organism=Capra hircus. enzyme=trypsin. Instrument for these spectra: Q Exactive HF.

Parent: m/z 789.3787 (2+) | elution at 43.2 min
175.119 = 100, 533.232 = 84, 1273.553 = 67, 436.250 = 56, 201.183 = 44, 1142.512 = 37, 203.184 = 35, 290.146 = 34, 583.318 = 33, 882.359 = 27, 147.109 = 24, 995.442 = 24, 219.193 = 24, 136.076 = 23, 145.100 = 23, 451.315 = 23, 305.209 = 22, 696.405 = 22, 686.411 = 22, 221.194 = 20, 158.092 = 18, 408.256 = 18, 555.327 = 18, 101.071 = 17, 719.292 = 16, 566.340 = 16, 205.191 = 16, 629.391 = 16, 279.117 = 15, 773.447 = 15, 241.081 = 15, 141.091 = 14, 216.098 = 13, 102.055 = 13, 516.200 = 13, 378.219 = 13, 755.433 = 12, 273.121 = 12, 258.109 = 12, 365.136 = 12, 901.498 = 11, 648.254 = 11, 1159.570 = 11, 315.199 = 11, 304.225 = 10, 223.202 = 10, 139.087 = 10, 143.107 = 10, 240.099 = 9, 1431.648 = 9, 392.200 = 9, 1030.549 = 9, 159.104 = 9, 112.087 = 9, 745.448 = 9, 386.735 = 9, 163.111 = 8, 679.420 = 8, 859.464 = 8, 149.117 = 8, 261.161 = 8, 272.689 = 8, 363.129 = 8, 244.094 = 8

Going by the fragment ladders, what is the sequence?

From precursor m/z 789.3787 and charge 2+, the neutral mass comes to 1576.743 Da.

Here is the y series, read from the C-terminus and starting from water plus a proton (19.018):
y1 175.119: +156.101 = R
y2 290.146: +115.027 = D
y4 533.232: +243.086 = possibly D + Q, or E + N, or G + W
y5 648.254: +115.022 = D
y6 719.292: +71.038 = A
y7 882.359: +163.067 = Y
y8 995.442: +113.083 = L/I
y9 1142.512: +147.070 = F
Delta (MH+ - last y): 435.24 = M with the terminal +304.21

b series, read from the N-terminus, starting from a proton (1.007):
b1 436.250: +435.243 = M with the terminal +304.21
b2 583.318: +147.068 = F
b3 696.405: +113.087 = L/I
b4 859.464: +163.059 = Y
b 1159.570: +300.106 = possibly H + Y, or N + W
MH+ less water exceeds the last b ion by 400.17, corresponding to a gap of unknown composition

Across the two ladders, b 1159.570 to the complement of y 533.232: 114.04 = N
Across the two ladders, b 1159.570 to the complement of y 290.146: 129.04 = E

The matching peptide is (itraq8)-MFLYADNEDR; 1576.750 Da is its calculated mass. The masses do not tell L from I, so that choice is not read from the ladders.

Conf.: 99%
Peak assignments: 175.12 = y1 +R, 290.15 = y2 +D, 533.23 = y4 +NE, 648.25 = y5 +D, 719.29 = y6 +A, 882.36 = y7 +Y, 995.44 = y8 +L, 1142.51 = y9 +F, 436.25 = b1 +(itraq8)-M, 583.32 = b2 +F, 696.41 = b3 +L, 859.46 = b4 +Y, 1159.57 = b7 +ADN, 158.09 = y1-17, 273.12 = y2-17, 516.20 = y4-17, 408.26 = a1, 555.33 = a2, 216.10 = internal NE-28, 244.09 = internal NE, 261.16 = internal FL, 102.06 = imm(E), 112.09 = imm(R-17), 136.08 = imm(Y)